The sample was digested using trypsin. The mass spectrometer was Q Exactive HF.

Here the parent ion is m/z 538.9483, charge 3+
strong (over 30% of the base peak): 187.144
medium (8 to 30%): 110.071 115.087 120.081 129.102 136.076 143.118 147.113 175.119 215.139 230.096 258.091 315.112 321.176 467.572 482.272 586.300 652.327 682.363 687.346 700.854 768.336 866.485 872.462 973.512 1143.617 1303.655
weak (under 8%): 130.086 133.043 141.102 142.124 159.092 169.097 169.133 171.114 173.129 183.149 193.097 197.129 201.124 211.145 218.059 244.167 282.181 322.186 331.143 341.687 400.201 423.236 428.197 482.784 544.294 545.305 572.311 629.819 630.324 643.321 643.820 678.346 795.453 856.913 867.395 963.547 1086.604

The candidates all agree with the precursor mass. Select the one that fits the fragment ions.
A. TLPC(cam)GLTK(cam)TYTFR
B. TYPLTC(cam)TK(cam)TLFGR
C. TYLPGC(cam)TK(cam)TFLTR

Answer: A, TLPC(cam)GLTK(cam)TYTFR. Matches among the b and y ions: 14 for A, 1 for B and 1 for C.

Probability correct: 0.90
Marked peaks:
* 175.119 = y1 +R
* 322.186 = y2 +F
* 423.236 = y3 +T
* 586.300 = y4 +Y
* 687.346 = y5 +T
* 872.462 = y6 +K(cam)
* 973.512 = y7 +T
* 1086.604 = y8 +L
* 1143.617 = y9 +G
* 572.311 = y9++
* 1303.655 = y10 +C(cam)
* 652.327 = y10++
* 700.854 = y11++ +P
* 467.572 = y11+++
* 215.139 = b2 +TL
* 643.321 = y10-H2O++
* 643.820 = y10-NH3++
* 197.129 = b2-H2O
* 187.144 = a2
* 143.118 = int GL-CO
* 171.114 = int GL
* 183.149 = int LP-CO
* 211.145 = int LP
* 218.059 = int C(cam)G
* 230.096 = int PC(cam)-CO
* 258.091 = int PC(cam)
* 315.112 = int PC(cam)G
* 331.143 = int C(cam)GL
* 428.197 = int LPC(cam)G
* 120.081 = immonium F
* 133.043 = immonium C(cam)
* 136.076 = immonium Y